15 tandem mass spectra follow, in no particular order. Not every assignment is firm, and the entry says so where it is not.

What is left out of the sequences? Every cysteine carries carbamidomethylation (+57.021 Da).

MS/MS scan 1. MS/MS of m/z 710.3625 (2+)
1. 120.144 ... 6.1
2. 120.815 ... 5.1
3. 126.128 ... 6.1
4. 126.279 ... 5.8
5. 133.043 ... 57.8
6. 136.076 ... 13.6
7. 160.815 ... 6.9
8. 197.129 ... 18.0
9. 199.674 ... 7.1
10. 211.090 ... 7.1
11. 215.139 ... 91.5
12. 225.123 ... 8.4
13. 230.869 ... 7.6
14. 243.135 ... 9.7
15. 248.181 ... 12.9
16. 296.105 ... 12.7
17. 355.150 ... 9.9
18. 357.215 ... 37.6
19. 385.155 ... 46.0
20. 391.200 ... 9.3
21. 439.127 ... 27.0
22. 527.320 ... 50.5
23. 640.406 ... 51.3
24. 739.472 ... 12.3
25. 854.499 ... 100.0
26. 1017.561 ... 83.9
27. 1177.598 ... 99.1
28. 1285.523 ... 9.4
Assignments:
y3 +LD[-18.0106]K 357.215
y5 +GL 527.320
y6 +L 640.406
y7 +V 739.472
y8 +D 854.499
y9 +Y 1017.561
y10 +C 1177.598
b2 +EI 243.135
b2-18 225.123
b3-18 385.155
a2 215.139
internal CYD 439.127
imm. C(cam) 133.043
imm. Y 136.076
Peptide: EICYDVLGLLD[-18.0106]K - 90%
Modifications: dehydration on D11
Precursor neutral mass: 1418.710 Da

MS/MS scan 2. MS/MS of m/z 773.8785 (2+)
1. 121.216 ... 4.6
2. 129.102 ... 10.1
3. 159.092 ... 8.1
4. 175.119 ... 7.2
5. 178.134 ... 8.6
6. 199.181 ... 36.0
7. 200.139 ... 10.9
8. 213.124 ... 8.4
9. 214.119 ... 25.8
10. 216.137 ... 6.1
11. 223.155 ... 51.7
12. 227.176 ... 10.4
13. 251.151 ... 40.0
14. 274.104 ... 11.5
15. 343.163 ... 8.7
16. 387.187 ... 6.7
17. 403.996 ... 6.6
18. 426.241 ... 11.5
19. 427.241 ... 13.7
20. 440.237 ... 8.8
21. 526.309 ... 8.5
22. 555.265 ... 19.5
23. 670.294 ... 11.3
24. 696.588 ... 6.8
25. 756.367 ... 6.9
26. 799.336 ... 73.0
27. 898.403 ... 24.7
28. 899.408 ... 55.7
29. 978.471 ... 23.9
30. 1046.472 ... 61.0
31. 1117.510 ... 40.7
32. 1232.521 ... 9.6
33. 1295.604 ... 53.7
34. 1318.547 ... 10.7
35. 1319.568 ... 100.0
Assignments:
y1 +R 175.119
y3 +QH 440.237
y4 +D 555.265
y5 +D 670.294
y6 +E 799.336
y7 +V 898.403
b2 +LL 227.176
a2 199.181
internal SDA 274.104
internal LSDA 387.187
y7 isotope 899.408
Peptide: LLSDAFVEDDQHR isolated at M+2 - 90%
Modifications: none
Precursor neutral mass: 1545.742 Da (M+2 peak)

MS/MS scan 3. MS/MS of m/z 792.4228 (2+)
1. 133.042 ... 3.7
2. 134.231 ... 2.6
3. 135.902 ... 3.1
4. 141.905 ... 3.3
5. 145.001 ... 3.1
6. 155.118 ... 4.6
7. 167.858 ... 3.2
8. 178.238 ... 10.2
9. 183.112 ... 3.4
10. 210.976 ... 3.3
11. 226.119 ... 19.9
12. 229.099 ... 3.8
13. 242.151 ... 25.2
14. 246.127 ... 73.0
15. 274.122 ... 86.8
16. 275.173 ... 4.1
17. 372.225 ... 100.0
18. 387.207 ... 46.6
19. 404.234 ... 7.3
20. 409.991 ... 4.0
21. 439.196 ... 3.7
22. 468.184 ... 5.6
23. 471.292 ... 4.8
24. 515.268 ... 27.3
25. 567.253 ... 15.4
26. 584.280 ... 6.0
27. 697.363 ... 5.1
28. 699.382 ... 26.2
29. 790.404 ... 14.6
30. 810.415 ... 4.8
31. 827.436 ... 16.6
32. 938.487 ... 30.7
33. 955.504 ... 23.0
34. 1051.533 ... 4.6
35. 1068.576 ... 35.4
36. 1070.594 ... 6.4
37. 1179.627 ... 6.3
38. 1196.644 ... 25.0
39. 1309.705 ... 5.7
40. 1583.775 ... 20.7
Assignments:
y2 +QK 275.173
y3 +P 372.225
y4 +V 471.292
y7 +GGN 699.382
y8 +Q 827.436
y9 +Q 955.504
y10 +I 1068.576
y11 +Q 1196.644
y12 +L 1309.705
b2 +CL 274.122
b3 +L 387.207
b4 +Q 515.268
y8-17 810.415
y9-17 938.487
y11-17 1179.627
a1 133.042
a2 246.127
internal PQ 226.119
internal LQ 242.151
Peptide: CLLQIQQGGNVPQK isolated at M+1 - 99%
Modifications: only the fixed ones
Precursor neutral mass: 1582.831 Da (M+1 peak)

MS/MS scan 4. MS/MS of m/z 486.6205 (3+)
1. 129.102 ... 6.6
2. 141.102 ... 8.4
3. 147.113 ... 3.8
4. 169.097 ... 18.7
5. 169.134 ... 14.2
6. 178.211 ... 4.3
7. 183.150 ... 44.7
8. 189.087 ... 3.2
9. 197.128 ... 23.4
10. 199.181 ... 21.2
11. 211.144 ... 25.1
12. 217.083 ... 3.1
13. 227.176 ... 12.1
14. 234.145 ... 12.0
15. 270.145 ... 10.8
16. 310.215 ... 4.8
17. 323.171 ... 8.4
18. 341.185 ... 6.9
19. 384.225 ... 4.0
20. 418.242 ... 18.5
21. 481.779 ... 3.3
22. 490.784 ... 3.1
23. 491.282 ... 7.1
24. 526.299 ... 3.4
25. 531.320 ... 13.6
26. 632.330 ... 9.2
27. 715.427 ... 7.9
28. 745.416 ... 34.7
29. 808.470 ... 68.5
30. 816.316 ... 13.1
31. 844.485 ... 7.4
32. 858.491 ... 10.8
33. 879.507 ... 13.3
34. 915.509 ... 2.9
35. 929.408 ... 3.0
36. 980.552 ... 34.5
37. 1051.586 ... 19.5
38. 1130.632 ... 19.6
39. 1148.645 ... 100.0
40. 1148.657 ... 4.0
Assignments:
y1 +K 147.113
y2 +S 234.145
y7 808.470
y8 +A 879.507
y9 +T 980.552
y9^2+ 490.784
y10 +A 1051.586
y10^2+ 526.299
y11 +P 1148.645
b2 +VP 197.128
b3 +L 310.215
y1-18 129.102
y9-18^2+ 481.779
y11-18 1130.632
a2 169.134
internal PA-28 141.102
internal PA 169.097
internal PL-28 183.150
internal LL-28 199.181
internal PL 211.144
internal LL 227.176
internal PAT 270.145
internal PATA 341.185
Peptide: VPLPATAPNHLLSK - 99%
Modifications: none
Precursor neutral mass: 1456.840 Da

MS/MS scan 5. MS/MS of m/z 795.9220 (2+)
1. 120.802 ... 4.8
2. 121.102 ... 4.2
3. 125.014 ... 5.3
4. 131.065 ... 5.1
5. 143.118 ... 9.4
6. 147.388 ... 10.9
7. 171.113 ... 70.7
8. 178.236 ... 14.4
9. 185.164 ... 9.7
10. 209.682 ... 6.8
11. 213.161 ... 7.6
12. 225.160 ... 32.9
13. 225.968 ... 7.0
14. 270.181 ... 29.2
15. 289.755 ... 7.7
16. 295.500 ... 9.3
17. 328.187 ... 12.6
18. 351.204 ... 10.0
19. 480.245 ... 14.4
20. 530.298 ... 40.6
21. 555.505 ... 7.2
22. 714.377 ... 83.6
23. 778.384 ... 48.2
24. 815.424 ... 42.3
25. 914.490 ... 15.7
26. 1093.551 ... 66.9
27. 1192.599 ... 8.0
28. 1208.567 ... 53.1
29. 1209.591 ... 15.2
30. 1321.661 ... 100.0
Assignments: no ion series assigned
Peptide: unknown
Precursor neutral mass: 1589.829 Da

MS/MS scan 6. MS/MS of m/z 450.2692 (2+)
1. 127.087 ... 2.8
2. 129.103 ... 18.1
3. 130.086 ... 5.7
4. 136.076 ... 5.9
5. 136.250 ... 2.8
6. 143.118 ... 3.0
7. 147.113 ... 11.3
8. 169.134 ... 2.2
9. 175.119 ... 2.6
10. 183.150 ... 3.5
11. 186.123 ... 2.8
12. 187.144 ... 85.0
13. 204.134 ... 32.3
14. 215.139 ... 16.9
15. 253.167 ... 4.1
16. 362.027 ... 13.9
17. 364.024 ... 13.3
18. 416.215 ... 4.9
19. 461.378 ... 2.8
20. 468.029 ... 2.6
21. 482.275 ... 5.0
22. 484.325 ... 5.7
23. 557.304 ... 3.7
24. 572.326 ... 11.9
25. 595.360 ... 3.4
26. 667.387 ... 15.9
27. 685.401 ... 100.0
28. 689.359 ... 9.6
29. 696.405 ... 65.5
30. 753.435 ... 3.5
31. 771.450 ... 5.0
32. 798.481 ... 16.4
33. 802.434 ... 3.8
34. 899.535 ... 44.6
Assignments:
y1 +K 147.113
y2 +G 204.134
y4 +PD 416.215
y6 +IR 685.401
y7 +L 798.481
b2 +TL 215.139
b4 +IR 484.325
b6 +PD 696.405
y1-18 129.103
y1-17 130.086
y2-18 186.123
y6-18 667.387
a2 187.144
p 899.535
internal IRPD 482.275
Peptide: TLIRPDGK - 99%
Modifications: none
Precursor neutral mass: 898.524 Da

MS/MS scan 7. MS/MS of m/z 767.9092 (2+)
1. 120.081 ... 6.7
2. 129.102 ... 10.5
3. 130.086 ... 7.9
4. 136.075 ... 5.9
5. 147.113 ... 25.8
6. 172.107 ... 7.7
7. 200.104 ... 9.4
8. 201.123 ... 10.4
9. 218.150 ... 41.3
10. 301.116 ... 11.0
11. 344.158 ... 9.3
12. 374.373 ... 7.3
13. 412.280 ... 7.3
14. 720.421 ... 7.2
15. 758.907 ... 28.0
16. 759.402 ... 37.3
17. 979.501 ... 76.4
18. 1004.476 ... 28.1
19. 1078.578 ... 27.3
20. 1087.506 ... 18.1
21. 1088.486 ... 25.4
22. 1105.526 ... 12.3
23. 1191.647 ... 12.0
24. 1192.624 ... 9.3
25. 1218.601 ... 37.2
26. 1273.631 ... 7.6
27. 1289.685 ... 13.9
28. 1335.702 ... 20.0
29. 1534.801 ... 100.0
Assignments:
y1 +K 147.113
y2 +A 218.150
y9 979.501
y10 +V 1078.578
y11 +I 1191.647
y13 +GS 1335.702
b2 +QA 200.104
b4 +GS 344.158
b10 1004.476
b11 +T 1105.526
b12 +L 1218.601
y1-18 129.102
y1-17 130.086
y2-17 201.123
b11-18 1087.506
b11-17 1088.486
a2 172.107
p-18^2+ 758.907
p-17^2+ 759.402
Peptide: QAGSIVPDVDTLVAK plus a sodium ion in place of a proton (+21.982 Da), site not determined - 90%
Precursor neutral mass: 1533.804 Da

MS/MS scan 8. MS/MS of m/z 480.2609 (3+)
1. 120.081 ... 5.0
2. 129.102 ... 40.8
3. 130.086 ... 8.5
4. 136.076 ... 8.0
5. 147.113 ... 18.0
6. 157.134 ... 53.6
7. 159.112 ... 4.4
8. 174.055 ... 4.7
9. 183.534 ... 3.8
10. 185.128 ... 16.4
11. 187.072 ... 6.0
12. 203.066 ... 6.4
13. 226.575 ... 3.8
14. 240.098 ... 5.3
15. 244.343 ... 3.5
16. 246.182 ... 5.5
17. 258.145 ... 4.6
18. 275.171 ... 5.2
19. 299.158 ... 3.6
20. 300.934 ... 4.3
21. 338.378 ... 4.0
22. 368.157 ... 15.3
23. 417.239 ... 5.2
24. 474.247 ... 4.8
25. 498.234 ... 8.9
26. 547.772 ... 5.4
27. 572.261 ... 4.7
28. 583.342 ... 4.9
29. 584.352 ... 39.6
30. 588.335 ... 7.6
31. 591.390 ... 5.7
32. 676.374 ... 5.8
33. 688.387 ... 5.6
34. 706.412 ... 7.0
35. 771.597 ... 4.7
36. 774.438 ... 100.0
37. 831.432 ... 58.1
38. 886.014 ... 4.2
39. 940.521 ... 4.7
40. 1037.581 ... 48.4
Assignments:
y1 +K 147.113
y2 +V 246.182
y5 +FVV 591.390
y6 +D 706.412
y8 +PH 940.521
y9 +P 1037.581
y10^2+ +K 583.342
y12^2+ +N[+0.9840]A 676.374
b2 +SN[+0.9840] 203.066
b9^2+ 498.234
b10^2+ +V 547.772
y1-18 129.102
y1-17 130.086
imm. F 120.081
Peptide: SN[+0.9840]AKPPHDFVVVK - 99%
Modifications: deamidation on N2
Precursor neutral mass: 1437.761 Da

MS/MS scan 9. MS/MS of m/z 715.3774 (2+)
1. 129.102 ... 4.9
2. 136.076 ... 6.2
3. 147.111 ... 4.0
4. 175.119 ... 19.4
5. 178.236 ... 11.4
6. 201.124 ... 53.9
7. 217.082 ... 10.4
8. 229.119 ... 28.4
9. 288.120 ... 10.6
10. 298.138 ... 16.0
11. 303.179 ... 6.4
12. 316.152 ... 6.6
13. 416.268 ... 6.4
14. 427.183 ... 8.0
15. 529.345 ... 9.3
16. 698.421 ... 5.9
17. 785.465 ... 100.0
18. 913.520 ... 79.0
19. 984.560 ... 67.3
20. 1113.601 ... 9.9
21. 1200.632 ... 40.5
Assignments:
y1 +R 175.119
y2 +Q 303.179
y3 +L 416.268
y4 +L 529.345
y7 +AGQ 785.465
y8 +Q 913.520
y9 +A 984.560
y10 +E 1113.601
y11 +S 1200.632
b2 +DL 229.119
b3 +S 316.152
b3-18 298.138
b4-18 427.183
a2 201.124
internal SE 217.082
internal SEA 288.120
Peptide: DLSEAQAGQLLQR isolated at M+1 - 99%
Modifications: none
Precursor neutral mass: 1428.740 Da (M+1 peak)

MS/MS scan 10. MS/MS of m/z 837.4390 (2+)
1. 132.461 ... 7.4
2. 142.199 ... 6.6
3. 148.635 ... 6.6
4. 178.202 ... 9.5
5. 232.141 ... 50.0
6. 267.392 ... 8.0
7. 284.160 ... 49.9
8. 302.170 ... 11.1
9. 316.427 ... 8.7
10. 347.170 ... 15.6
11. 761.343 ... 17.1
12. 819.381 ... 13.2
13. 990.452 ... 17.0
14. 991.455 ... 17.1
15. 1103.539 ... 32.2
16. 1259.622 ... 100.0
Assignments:
y2 +GR 232.141
y3 +N[+0.9840] 347.170
y7 761.343
y9 +TQ 990.452
y10 +L 1103.539
y12 +GV 1259.622
b3 +STL 302.170
b3-18 284.160
y9 isotope 991.455
Peptide: STLIGVLTQGELDN[+0.9840]GR - 90%
Modifications: deamidation on N14
Precursor neutral mass: 1672.863 Da

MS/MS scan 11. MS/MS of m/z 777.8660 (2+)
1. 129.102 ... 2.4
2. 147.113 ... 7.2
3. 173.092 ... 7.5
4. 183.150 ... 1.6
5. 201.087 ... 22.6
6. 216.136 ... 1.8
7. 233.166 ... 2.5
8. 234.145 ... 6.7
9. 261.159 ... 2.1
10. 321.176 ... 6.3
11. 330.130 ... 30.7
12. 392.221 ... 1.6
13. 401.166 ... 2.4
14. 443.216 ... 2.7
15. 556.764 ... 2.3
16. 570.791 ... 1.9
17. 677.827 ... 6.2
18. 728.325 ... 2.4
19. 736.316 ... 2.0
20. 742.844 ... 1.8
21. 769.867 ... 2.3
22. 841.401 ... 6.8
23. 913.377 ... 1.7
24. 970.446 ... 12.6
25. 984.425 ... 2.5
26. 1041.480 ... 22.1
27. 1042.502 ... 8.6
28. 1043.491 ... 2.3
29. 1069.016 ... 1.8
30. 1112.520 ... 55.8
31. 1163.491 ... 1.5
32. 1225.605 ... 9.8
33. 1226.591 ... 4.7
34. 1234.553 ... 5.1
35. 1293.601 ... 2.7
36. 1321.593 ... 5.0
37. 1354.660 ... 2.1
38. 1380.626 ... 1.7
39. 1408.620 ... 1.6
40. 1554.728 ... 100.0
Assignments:
y1 +K 147.113
y2 +S 234.145
y3 +S 321.176
y7 728.325
y8 +I 841.401
y9 +E 970.446
y10 +A 1041.480
y11 +A 1112.520
y11^2+ 556.764
y12 +I 1225.605
y13 +E 1354.660
y13^2+ 677.827
b2 +AE 201.087
b3 +E 330.130
b4 +I 443.216
b12 1234.553
b13 +S 1321.593
b14 +S 1408.620
y1-18 129.102
y2-18 216.136
a2 173.092
a13 1293.601
a14 1380.626
p 1554.728
Peptide: AEEIAAEIENAASSK with a sodium ion in place of a proton (+21.982 Da); the site is not settled - 90%
Precursor neutral mass: 1553.717 Da

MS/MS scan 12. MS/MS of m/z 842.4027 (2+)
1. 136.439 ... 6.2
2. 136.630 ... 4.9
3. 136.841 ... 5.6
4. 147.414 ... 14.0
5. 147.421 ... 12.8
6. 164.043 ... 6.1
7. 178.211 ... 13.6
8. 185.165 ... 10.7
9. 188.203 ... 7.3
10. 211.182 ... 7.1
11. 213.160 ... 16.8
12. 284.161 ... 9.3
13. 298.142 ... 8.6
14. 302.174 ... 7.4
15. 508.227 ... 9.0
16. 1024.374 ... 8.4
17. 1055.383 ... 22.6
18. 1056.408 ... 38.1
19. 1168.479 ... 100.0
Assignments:
y4 508.227
y9 1055.383
y10 +I 1168.479
b2 +LV 213.160
a2 185.165
internal TSI-18 284.161
internal TSI 302.174
Peptide: LVTSIIDSDTESNCK isolated at M+2 - 85%
Modifications: only the fixed ones
Precursor neutral mass: 1682.791 Da (M+2 peak)

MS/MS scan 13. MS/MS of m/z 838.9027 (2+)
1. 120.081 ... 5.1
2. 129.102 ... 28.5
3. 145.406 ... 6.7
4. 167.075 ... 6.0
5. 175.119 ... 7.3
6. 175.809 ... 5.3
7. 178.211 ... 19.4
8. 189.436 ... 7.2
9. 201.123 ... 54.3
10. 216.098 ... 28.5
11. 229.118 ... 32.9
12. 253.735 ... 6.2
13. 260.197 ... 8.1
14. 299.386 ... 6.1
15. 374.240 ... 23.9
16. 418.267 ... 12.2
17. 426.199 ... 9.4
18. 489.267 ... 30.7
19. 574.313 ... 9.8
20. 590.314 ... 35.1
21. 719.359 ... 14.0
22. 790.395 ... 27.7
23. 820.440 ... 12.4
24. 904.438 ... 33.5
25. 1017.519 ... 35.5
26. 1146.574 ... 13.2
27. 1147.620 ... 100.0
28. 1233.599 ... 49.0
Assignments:
y2 +LK 260.197
y3 +N 374.240
y4 +N[+0.9840] 489.267
y5 +T 590.314
y6 +E 719.359
y7 +A 790.395
y8 +N 904.438
y9 +L 1017.519
y10 +E 1146.574
y11 +S 1233.599
b2 +DL 229.118
y1-18 129.102
b4-18 426.199
a2 201.123
internal SQ 216.098
Peptide: DLSQSELNAETN[+0.9840]NLK - 90% or DLSQSELNAETNN[+0.9840]LK - 5%
Modifications: deamidation on N12
Precursor neutral mass: 1675.791 Da

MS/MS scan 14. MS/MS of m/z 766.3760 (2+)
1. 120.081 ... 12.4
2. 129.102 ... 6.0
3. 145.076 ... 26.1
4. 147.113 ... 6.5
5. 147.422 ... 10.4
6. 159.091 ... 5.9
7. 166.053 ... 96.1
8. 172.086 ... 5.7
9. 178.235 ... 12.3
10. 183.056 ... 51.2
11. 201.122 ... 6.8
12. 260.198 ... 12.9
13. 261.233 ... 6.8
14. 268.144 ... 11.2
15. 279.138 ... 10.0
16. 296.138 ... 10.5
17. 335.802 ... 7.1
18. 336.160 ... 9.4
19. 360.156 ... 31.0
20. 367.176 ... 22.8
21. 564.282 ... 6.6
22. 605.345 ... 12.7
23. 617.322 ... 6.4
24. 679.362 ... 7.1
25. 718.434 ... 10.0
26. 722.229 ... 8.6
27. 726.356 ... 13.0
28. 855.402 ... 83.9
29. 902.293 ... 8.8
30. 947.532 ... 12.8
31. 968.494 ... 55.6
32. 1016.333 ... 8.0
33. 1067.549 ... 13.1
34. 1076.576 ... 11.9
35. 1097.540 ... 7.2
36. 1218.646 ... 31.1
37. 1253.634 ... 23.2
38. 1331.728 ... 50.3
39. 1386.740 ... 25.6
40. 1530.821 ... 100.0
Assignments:
y1 +M[+15.9949] 166.053
y2 +L 279.138
y3 +G 336.160
b6 726.356
b7 +E 855.402
b8 +I 968.494
b9 +V 1067.549
b11 +EG 1253.634
imm. F 120.081
Peptide: VIHDNFEIVEGLM[+15.9949] - 99%
Modifications: oxidation on M13
Precursor neutral mass: 1530.737 Da

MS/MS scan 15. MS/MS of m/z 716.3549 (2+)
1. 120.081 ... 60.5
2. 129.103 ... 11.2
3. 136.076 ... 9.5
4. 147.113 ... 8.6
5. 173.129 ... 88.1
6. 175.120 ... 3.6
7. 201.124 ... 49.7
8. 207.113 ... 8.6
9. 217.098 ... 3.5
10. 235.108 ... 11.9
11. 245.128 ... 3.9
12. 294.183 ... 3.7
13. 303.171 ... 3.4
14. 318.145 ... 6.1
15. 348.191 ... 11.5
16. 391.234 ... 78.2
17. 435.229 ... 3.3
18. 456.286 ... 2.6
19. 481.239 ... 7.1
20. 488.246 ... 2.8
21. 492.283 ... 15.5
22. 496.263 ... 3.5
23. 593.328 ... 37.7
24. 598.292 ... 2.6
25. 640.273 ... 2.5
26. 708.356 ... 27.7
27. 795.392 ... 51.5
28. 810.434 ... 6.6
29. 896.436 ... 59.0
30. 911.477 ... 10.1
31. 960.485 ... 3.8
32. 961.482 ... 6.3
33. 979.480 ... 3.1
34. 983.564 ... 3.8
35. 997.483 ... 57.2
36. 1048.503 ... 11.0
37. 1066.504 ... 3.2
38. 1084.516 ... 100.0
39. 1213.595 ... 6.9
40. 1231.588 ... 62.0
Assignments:
y1 +K 147.113
y2 +F 294.183
y3 +P 391.234
y4 +T 492.283
y5 +T 593.328
y6 +N[+0.9840] 708.356
y7 +S 795.392
y8 +T 896.436
y9 +T 997.483
y10 +S 1084.516
y11 +F 1231.588
b2 +SL 201.124
b3 +F 348.191
y1-18 129.103
y9-18 979.480
y10-18 1066.504
a2 173.129
internal FS-28 207.113
internal FS-18 217.098
internal FS 235.108
internal PF 245.128
imm. F 120.081
Peptide: SLFSTTSN[+0.9840]TTPFK - 99%
Modifications: deamidation on N8
Precursor neutral mass: 1430.695 Da

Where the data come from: Organisms in this study: Spodoptera frugiperda and Trichoplusia ni. The peptides result from digestion with trypsin. Fragments with a clear isotope pattern were recalculated as singly charged ions.